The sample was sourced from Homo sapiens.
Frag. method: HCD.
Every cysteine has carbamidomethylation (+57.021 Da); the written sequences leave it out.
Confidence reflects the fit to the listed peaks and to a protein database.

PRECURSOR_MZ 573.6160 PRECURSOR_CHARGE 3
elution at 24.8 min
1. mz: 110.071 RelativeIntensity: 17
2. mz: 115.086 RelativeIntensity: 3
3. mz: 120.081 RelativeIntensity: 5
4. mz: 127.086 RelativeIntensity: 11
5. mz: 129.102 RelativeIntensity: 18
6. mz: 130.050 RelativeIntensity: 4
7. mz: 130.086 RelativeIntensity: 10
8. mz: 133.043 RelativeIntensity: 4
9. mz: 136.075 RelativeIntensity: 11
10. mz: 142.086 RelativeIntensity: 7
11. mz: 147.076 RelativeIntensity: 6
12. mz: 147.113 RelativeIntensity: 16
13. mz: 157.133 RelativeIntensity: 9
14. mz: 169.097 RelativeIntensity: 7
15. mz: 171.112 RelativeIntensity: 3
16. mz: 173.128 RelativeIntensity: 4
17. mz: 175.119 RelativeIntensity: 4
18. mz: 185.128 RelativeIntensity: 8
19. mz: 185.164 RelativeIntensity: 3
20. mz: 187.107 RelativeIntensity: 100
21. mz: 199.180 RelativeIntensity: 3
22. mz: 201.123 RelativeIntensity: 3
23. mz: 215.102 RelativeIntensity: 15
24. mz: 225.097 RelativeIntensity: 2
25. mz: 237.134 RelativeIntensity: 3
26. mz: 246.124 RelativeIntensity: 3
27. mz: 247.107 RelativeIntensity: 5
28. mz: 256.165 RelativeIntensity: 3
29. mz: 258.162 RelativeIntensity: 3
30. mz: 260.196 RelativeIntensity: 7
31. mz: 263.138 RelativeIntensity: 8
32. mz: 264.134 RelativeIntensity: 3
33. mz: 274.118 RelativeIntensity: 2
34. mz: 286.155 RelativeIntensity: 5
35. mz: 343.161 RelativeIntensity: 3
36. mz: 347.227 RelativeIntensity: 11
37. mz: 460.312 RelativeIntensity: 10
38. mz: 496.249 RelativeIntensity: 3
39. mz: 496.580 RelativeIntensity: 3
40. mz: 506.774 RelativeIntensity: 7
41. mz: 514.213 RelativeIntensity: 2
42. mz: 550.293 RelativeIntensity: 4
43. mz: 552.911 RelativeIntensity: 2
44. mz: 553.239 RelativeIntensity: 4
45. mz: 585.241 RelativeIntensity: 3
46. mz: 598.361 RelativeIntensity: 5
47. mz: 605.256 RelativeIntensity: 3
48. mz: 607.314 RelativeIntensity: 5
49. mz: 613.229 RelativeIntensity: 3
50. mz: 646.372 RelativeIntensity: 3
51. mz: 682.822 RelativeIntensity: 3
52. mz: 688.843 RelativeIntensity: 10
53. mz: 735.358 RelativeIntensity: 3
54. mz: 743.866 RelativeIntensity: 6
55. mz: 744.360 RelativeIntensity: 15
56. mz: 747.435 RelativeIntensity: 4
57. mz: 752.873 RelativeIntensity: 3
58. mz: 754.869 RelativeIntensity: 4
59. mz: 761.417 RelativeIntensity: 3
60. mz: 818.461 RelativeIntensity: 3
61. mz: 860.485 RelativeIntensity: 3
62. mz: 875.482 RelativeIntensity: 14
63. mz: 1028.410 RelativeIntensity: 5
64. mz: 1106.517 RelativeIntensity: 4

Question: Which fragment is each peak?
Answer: y1 +K at 147.113 | y2 +L at 260.196 | y3 +S at 347.227 | y4 +I at 460.312 | y6 +AD at 646.372 | y8 +AT at 818.461 | y9 +G at 875.482 | y10^2 +H at 506.774 | y11^2 +S at 550.293 | y12^2 +N at 607.314 | y13^2 +Y at 688.843 | y14^2 +Q at 752.873 | b2 +DV at 215.102 | b3 +Q at 343.161 | y1-H2O at 129.102 | y1-NH3 at 130.086 | y14-H2O^2 at 743.866 | y14-NH3^2 at 744.360 | a2 at 187.107 | int IS-CO at 173.128 | int IS at 201.123 | int SH at 225.097 | imm(H) at 110.071 | imm(Y) at 136.075

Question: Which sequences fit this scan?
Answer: DVQYNSHGATADISLK
Probability: 0.99
Lower-ranked matches: none

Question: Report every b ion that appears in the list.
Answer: b2 and b3.

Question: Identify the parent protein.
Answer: Maltase-glucoamylase (MGAM, O43451), residues 1007 to 1022.

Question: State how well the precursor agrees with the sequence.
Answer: Theoretical m/z = 573.6163, thus error = -0.6 ppm.